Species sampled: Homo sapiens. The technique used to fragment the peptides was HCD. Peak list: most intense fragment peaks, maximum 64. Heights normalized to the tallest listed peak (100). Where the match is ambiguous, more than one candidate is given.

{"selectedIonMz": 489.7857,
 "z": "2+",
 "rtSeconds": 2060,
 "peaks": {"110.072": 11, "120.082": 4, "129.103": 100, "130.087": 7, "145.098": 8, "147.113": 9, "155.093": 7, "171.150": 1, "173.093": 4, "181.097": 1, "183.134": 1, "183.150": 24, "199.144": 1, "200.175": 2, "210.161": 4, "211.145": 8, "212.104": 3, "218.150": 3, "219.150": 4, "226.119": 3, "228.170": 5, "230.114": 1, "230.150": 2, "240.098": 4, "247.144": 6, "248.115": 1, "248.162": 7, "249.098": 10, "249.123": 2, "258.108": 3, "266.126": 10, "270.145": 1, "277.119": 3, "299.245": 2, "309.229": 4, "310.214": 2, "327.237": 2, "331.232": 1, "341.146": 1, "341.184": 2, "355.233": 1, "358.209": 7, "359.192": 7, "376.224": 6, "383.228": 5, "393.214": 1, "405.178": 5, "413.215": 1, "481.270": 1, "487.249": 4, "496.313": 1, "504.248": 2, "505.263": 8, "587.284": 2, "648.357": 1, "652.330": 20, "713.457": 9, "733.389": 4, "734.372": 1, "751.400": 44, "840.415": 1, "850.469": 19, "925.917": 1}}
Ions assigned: 147.113 is y1, 248.162 is y2, 376.224 is y3, 505.263 is y4, 652.330 is y5, 751.400 is y6, 850.469 is y7, 228.170 is b2, 327.237 is b3, 129.103 is y1-H2O, 130.087 is y1-NH3, 230.150 is y2-H2O, 358.209 is y3-H2O, 359.192 is y3-NH3, 487.249 is y4-H2O, 733.389 is y6-H2O, 734.372 is y6-NH3, 210.161 is b2-H2O, 211.145 is b2-NH3, 309.229 is b3-H2O, 310.214 is b3-NH3, 200.175 is a2, 299.245 is a3, 481.270 is precursor-NH3(2+), 171.150 is int(VV-CO), 199.144 is int(VV), 212.104 is int(QT-H2O), 219.150 is int(VF-CO), 230.114 is int(QT), 240.098 is int(EQ-H2O), 247.144 is int(VF), 249.123 is int(FE-CO), 258.108 is int(EQ), 277.119 is int(FE), 405.178 is int(FEQ), 504.248 is int(VFEQ), 120.082 is immonium F
Assignment: KVVFEQTK (confidence 99%)
Mods: none | Precursor error: +2.3 ppm | Share of listed intensity explained: 73% | Organism: Homo sapiens | Observed mass: 977.557 Da | Order taken from the database: none